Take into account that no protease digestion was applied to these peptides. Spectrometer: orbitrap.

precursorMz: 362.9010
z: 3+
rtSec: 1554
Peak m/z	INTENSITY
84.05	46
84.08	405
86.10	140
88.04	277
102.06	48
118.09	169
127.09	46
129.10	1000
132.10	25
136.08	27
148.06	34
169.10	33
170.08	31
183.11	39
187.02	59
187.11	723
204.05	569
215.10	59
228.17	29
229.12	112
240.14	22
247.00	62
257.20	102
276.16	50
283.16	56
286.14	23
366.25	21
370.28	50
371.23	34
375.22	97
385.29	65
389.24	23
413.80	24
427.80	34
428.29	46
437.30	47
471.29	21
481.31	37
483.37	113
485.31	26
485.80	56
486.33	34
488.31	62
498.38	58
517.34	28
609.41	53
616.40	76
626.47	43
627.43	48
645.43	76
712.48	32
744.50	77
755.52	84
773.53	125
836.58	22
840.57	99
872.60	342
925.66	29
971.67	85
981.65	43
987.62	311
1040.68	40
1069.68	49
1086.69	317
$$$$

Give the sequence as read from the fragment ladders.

The 3+ precursor at m/z 362.9010 corresponds to a neutral mass of 1085.681 Da.

y ions read from the C-terminal end; the starting point is water plus a proton (19.018):
y1 118.09: +99.07 = V
y3 375.22: +257.13 = tentatively A + W, or E + K, or R + T, order unknown
y4 488.31: +113.09 = L/I
y5 616.40: +128.09 = K
y6 744.50: +128.10 = K
y7 872.60: +128.10 = K
y8 971.67: +99.07 = V
The whole peptide (MH+) lies 115.02 above the last y ion, matching D

From a start of one proton (1.007), the b ions read from the N-terminal end:
b2 215.10: +214.09 = tentatively D + V, order unknown
b4 471.29: +256.19 = perhaps K + K
b6 712.48: +241.19 = tentatively K + L/I, order unknown
b7 840.57: +128.09 = K
Remaining mass between the last b ion and MH+ - H2O: 228.11 = tentatively D + L/I, or E + V, or M + P, order unknown

The complement of y 118.09 lies 129.04 from b 840.57: E

It matches DVKKKIKEV, which is 1085.681 Da by calculation. The steps do not tell L from I, so the letters chosen there are not shown by the ladders.

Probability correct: 99%
Peak annotations:
a2 187.11
imm K-17 84.08
y7 872.60
precursor 1086.69
a1 88.04
y1 118.09
imm L/I 86.10
y2-18 229.12
b7 840.57
y3 375.22
y8 971.67
y6 744.50
y5 616.40
internal-KKK 385.29
y4 488.31
b2 215.10
internal-KKKI 498.38
internal-KKI 370.28
imm E 102.06
y7-17(2+) 428.29
imm E-18 84.05
y7-18(2+) 427.80
y8(2+) 486.33
internal-IKE 371.23
b6 712.48
b8(2+) 485.31
b4 471.29